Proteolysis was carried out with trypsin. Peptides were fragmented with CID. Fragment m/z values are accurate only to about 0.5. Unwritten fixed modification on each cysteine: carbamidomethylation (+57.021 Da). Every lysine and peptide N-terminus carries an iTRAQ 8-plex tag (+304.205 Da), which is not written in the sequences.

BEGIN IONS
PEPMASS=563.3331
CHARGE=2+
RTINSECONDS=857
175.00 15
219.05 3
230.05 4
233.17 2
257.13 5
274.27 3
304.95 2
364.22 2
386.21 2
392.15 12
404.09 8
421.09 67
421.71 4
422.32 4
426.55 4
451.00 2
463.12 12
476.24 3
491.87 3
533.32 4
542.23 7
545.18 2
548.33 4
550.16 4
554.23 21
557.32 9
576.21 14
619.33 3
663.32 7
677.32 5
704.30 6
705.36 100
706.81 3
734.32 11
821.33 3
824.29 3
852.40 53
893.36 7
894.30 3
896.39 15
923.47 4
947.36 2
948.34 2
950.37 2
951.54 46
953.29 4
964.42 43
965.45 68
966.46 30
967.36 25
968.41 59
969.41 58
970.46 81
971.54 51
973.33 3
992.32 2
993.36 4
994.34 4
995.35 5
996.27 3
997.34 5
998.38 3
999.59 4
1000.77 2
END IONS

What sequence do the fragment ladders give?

Precursor record: m/z 563.3331 | charge 2+ | neutral mass 1124.652 Da.

The y ions, taken from the C-terminus, build up from water plus a proton (19.018):
y1 175.00: +155.98 = R
y3 421.09: +246.09 = maybe D + M, or F + V, or M(+15.99) + V; order not shown
y4 550.16: +129.07 = E
y5 663.32: +113.16 = L/I
y6 734.32: +71.00 = A
What remains between the final y ion and the whole peptide (MH+)? 391.34 = S with the terminal +304.21

b ladder as read from the N-terminus, with a proton (1.007) as the base:
b1 392.15: +391.14 = S with the terminal +304.21
b2 463.12: +70.97 = A
b3 576.21: +113.09 = L/I
b4 705.36: +129.15 = E
b5 852.40: +147.04 = F
b6 951.54: +99.14 = V
End of the b ladder to MH+ - H2O: 156.11 = R

Assigned peptide SALEFVR, theoretical mass 1124.650 Da. The mass differences alone cannot distinguish L from I.

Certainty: 0.99
Labelled peaks:
* 705.36 = b4
* 421.09 = y3
* 852.40 = b5
* 951.54 = b6
* 554.23 = prec-H2O++
* 175.00 = y1
* 576.21 = b3
* 463.12 = b2
* 392.15 = b1
* 734.32 = y6
* 404.09 = y3-NH3
* 663.32 = y5
* 677.32 = a4
* 257.13 = y2-NH3
* 548.33 = a3
* 550.16 = y4
* 923.47 = a6
* 364.22 = a1